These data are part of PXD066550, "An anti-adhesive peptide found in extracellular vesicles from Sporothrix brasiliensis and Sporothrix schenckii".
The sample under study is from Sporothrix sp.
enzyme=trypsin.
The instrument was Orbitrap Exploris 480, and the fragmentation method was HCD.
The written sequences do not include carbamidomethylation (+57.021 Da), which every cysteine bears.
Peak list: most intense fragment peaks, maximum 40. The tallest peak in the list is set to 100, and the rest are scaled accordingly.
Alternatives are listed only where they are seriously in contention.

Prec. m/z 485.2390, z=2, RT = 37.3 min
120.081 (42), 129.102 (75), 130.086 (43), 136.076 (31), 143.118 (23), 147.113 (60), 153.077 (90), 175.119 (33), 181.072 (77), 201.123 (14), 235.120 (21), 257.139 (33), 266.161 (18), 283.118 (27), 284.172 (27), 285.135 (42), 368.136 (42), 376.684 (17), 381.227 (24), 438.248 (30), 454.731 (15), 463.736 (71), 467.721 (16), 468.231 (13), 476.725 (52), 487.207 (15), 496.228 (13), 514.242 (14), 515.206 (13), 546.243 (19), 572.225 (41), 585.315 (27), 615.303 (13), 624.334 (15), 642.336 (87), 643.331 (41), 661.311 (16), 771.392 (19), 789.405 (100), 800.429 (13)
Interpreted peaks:
147.11,y1
284.17,y2
381.23,y3
438.25,y4
585.32,y5
642.34,y6
789.41,y7
181.07,b1
129.10,y1-H2O
130.09,y1-NH3
266.16,y2-H2O
153.08,a1
476.73,precursor-NH3^2+
235.12,int PH
120.08,Imm-F
Matches:
#1 [Carbamyl]-HFGFGPHK, 0.90
Mods: carbamylation on the N-terminus; Share of listed intensity explained: 56%; Backbone bonds with an ion: 7 of 7; Observed mass: 968.463 Da; Order taken from the database: none